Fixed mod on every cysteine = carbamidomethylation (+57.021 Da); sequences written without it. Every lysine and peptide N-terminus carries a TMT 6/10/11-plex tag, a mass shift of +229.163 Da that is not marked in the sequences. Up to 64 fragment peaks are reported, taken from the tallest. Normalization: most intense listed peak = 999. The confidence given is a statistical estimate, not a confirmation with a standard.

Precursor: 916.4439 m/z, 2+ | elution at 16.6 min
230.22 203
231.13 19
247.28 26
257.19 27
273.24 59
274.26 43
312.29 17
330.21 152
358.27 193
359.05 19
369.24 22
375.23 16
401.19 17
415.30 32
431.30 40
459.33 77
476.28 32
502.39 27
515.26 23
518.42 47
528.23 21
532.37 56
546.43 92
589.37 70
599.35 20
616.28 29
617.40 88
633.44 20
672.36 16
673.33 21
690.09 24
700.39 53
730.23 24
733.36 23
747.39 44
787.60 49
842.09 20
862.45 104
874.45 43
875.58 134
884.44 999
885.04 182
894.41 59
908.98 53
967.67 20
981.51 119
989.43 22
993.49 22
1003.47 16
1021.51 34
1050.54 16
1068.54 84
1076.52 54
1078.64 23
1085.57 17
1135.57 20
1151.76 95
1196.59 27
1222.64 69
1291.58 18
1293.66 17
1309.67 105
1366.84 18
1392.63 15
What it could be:
- QTSAM[Oxidation]SSFGGTGGGSVR 99%
PTMs: oxidation on M5 | Monoisotopic mass: 1830.8733 Da | Precursor mass error: -0.0 ppm | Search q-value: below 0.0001 | Organism: Mus musculus | Measured neutral mass: 1830.873 Da | Order not shown by the fragments: G12-S15, V16-R17
Identified fragments:
257.19: y_2-NH3
274.26: y_2
330.21: a_1
358.27: b_1
431.30: a_2
459.33: b_2
515.26: y_6-NH3
518.42: a_3
528.23: b_3-H2O
532.37: y_6
546.43: b_3
589.37: a_4
599.35: b_4-H2O
616.28: y_7-NH3
617.40: b_4
633.44: y_7
672.36: y_8-H2O
673.33: y_8-NH3
894.41: y_10
981.51: y_11
1050.54: y_12-H2O
1068.54: y_12
1085.57: b_8

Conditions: Source species: Mus musculus. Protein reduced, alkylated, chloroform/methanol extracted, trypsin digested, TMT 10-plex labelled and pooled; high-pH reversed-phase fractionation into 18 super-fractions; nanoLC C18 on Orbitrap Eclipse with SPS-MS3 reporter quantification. Proteins were cut into peptides with trypsin. Data acquired on Orbitrap Eclipse. Low-resolution MS/MS; allow 0.5 m/z on fragment masses.